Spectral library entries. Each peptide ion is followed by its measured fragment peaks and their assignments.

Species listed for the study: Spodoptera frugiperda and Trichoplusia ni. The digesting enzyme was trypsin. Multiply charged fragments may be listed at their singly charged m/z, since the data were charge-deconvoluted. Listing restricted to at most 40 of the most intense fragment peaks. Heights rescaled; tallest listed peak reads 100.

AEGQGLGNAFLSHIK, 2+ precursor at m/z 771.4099
120.081	8	immonium F
129.102	5	y1-H2O
143.236	4	?
147.113	11	y1
157.134	10	?
158.090	5	?
171.113	7	GL internal
173.092	23	a2
175.118	6	?
176.071	5	?
185.130	10	?
186.088	11	GQ internal
186.241	5	?
187.071	8	EG internal
201.087	34	b2
213.087	5	?
219.150	22	?
243.109	8	GQG internal
250.481	6	?
275.137	11	?
308.594	6	?
316.151	7	?
397.253	9	y3
484.287	27	y4
575.402	7	?
597.374	21	y5
601.290	12	?
643.363	7	?
744.439	23	y6
815.481	10	y7
840.438	13	?
929.509	8	y8
986.538	100	y9
1052.553	11	?
1070.567	12	?
1100.625	9	?
1104.485	8	?
1156.648	78	y11
Match confidence: secure, 99%

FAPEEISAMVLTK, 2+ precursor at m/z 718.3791
120.081	34	immonium F
129.103	7	y1-H2O
130.086	5	y1-NH3
147.113	10	y1
178.234	5	?
191.118	27	a2
199.108	51	PE-CO internal
219.113	10	b2
227.103	62	PE internal
230.150	5	y2-H2O
248.161	28	y2
259.093	5	EE internal
290.118	8	SAM internal
356.145	77	PEE internal
361.244	30	y3
372.179	4	EEI internal
383.193	4	?
389.186	13	SAMV internal
441.237	10	?
460.314	18	y4
469.230	25	PEEI internal
502.272	8	?
532.246	5	?
591.357	14	y5
603.316	5	?
627.301	8	PEEISA internal
631.309	8	?
662.394	19	y6
682.346	4	?
749.424	75	y7
758.341	19	?
760.352	5	?
857.409	15	?
862.508	46	y8
973.532	10	y9-H2O
991.550	84	y9
1102.581	13	y10-H2O
1120.595	64	y10
1199.642	11	y11-H2O
1217.646	100	y11
Match confidence: secure, 99%

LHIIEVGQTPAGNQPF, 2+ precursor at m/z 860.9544
166.086	8	y1
169.098	4	PA internal
209.093	3	?
223.156	4	a2
226.119	3	QP internal
234.124	6	?
243.109	4	NQ internal
251.150	40	b2
263.139	100	y2
300.130	3	GNQ internal
340.162	9	NQP internal
357.188	6	?
364.234	41	b3
373.187	8	y3-H2O
434.168	4	?
451.194	11	?
468.220	24	PAGNQ internal
477.320	14	b4
493.278	5	HIIE internal
569.266	4	?
592.348	8	?
606.362	28	b5
677.437	4	a6
705.430	32	b6
713.329	7	y7-NH3
730.352	15	y7
754.349	4	?
762.451	12	b7
779.474	5	?
878.469	5	?
890.513	21	b8
947.531	7	?
973.548	16	b9-H2O
991.558	44	b9
1159.638	7	b11
1216.664	6	b12
1330.711	9	b13
1440.720	5	?
1458.779	11	b14
1459.769	12	?
Match confidence: secure, 99%

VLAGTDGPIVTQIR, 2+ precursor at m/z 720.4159
120.081	2	?
120.466	2	?
129.102	5	?
132.427	3	?
136.076	3	?
153.239	3	?
175.119	6	y1
185.165	45	a2
187.145	13	?
213.160	40	b2
215.140	14	?
242.149	4	QI internal
261.157	13	?
288.204	5	y2
328.224	6	?
378.026	3	?
381.293	4	?
413.762	6	y7++
517.311	28	y4
569.820	4	y11-H2O++
597.319	4	?
605.827	4	y12-NH3++
606.384	4	?
610.334	20	?
616.382	20	y5
776.439	4	?
826.519	41	y7
883.535	100	y8
998.561	51	y9
1001.542	7	?
1010.520	5	?
1067.563	5	?
1099.616	13	y10
1156.629	54	y11
1158.657	6	?
1227.672	52	y12
1229.688	13	?
1369.493	4	?
Match confidence: secure, 99%

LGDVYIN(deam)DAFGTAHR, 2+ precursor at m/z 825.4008
120.081	9	immonium F
129.103	7	?
136.075	7	immonium Y
169.454	5	?
175.119	13	y1
180.923	5	?
201.128	5	?
215.103	6	DV internal
218.503	6	?
243.538	7	?
249.159	7	?
260.607	6	?
264.363	7	?
286.139	53	b3
357.214	30	a4
385.208	6	b4
407.266	6	?
413.953	6	?
541.286	11	y5
548.278	9	b5
725.619	6	?
759.388	48	y7
772.227	6	?
874.415	31	y8
906.631	8	?
915.449	7	?
989.442	100	y9
1102.532	87	y10
1143.959	9	?
1265.600	92	y11
1337.750	10	?
1486.235	7	?
Match confidence: secure, 99%